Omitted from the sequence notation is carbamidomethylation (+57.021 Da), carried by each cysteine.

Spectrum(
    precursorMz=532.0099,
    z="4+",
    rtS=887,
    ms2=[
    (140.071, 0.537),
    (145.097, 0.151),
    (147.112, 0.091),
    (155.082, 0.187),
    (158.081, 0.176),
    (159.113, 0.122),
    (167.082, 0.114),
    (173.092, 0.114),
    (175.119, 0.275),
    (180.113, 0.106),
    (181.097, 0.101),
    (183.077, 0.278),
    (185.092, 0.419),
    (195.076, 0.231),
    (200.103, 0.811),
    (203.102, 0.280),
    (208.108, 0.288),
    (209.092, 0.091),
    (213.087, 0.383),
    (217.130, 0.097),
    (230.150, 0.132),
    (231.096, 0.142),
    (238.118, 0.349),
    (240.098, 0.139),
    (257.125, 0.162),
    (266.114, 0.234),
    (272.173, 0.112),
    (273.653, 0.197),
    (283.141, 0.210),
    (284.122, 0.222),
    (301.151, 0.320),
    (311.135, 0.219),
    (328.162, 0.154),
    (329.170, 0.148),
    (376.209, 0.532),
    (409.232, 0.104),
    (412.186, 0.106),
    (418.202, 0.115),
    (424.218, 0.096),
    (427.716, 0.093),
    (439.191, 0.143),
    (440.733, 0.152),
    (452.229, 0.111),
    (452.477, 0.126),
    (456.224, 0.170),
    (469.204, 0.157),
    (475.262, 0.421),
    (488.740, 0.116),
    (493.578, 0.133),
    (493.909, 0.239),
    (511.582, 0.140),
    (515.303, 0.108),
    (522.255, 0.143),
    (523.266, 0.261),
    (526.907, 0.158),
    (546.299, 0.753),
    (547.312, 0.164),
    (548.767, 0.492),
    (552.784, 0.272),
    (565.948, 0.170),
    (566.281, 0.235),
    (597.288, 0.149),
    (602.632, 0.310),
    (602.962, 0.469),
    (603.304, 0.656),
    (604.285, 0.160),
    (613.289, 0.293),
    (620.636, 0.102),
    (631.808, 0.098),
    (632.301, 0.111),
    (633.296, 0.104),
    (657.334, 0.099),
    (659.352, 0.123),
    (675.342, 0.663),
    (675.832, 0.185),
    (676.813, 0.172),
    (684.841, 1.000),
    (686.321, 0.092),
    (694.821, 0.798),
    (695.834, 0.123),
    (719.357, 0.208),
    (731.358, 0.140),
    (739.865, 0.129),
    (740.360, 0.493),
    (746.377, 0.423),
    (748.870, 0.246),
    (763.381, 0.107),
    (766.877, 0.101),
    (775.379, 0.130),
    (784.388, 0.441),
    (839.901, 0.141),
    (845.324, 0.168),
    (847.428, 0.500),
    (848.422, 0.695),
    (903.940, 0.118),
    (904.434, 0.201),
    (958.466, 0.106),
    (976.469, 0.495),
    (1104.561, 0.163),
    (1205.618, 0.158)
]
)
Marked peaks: y1+ +K at 147.112, y4+ +GRD at 475.262, y5+ +A at 546.299, y5++ at 273.653, y6+ +E at 675.342, y7+ +A at 746.377, y8+ +T at 847.428, y8++ at 424.218, y9+ +E at 976.469, y9++ at 488.740, y10+ +K at 1104.561, y10++ at 552.784, y11+ +T at 1205.618, y11++ at 603.304, y12++ +Y at 684.841, y13++ +Q at 748.870, y14++ +A at 784.388, y14+++ at 523.266, y16++ +GA at 848.422, y16+++ at 565.948, b2+ +ET at 231.096, y6-H2O+ at 657.334, y6-H2O++ at 329.170, y9-H2O+ at 958.466, y12-H2O++ at 675.832, y13-H2O++ at 739.865, y13-NH3++ at 740.360, y14-H2O++ at 775.379, y16-NH3++ at 839.901, y17-NH3++ at 903.940, b2-H2O+ at 213.087, b3-H2O+ at 284.122, b4-H2O+ at 412.186, b5-H2O+ at 469.204, b11-H2O++ at 566.281, a2+ at 203.102, int(TA-CO) at 145.097, int(TA-H2O) at 155.082, int(TA) at 173.092, int(AQ) at 200.103, int(TK) at 230.150, int(AQG) at 257.125, int(TAQ-H2O) at 283.141, int(TAQ) at 301.151, int(AQGA) at 328.162, int(YTKE) at 522.255, y17-NH3++ M+1 at 904.434
Call: ETAQGAAQYTKETAEAGRDK
Assignment confidence: 99%
Chemical formula: C87H141N27O35
Calculated monoisotopic mass: 2124.0083 Da
Mass error: +1.0 ppm
Intensity explained: 56%
Order not fixed by the main ion series: E1-T2, A3-Q4, G5-A6, G17-D19

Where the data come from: Source species: Arabidopsis thaliana. Sample details: strain: Columbia-0; material: germinating seeds; genotype: wild type; extract: total protein, chloroform/methanol precipitation, tryptic digest. Peptides were generated by digestion with trypsin. Spectra were recorded on Q Exactive HF using HCD fragmentation.